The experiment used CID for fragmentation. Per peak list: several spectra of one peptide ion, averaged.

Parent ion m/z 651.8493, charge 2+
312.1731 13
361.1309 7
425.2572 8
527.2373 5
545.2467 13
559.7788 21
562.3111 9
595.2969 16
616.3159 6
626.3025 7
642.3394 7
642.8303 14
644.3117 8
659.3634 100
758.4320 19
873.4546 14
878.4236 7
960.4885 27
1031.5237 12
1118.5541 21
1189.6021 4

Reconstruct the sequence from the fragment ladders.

Precursor m/z = 651.8493, charge = 2+, neutral mass = 1301.684 Da.

We read the y series from the C-terminus, starting from water plus a proton (19.018):
y2 312.1731: +293.1553 = a gap that fits H + R (order open)
y3 425.2572: +113.0841 = L/I
y4 562.3111: +137.0539 = H
y5 659.3634: +97.0523 = P
y6 758.4320: +99.0686 = V
y7 873.4546: +115.0226 = D
y8 960.4885: +87.0339 = S
y9 1031.5237: +71.0352 = A
y10 1118.5541: +87.0304 = S
y11 1189.6021: +71.0480 = A
Gap between the last y ion and the whole peptide (MH+): 113.09 = L/I

Beginning at a proton (1.007), read the b ions from the N-terminus:
b? 545.2467: +544.2394 = residues not identified by this step
b? 644.3117: +99.0650 = V
b? 878.4236: +234.1119 = a gap that fits A + Y, or F + S, or H + P (order open)
Taking water and the last b ion from MH+ leaves 406.26 = residues not identified by this step

Putting the steps together: LASASDVPHL(293.1553 Da). This is not a full sequence. Read L as L or I.

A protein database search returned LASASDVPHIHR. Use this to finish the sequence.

HR accounts for the 293.1553 gap (calc. 293.160).
Calculated mass 1301.684 Da; observed 1301.684 Da.

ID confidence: near certain
Fragment annotation: 659.3634 [y5], 960.4885 [y8], 559.7788 [y10^2+], 1118.5541 [y10], 758.4320 [y6], 595.2969 [y11^2+], 873.4546 [y7], 642.8303 [precursor-H2O^2+], 312.1731 [y2], 545.2467 [b6], 1031.5237 [y9], 562.3111 [y4], 425.2572 [y3], 644.3117 [b7], 878.4236 [b9], 642.3394 [y5-NH3], 361.1309 [SASD internal], 626.3025 [b7-H2O], 616.3159 [a7], 527.2373 [b6-H2O], 1189.6021 [y11]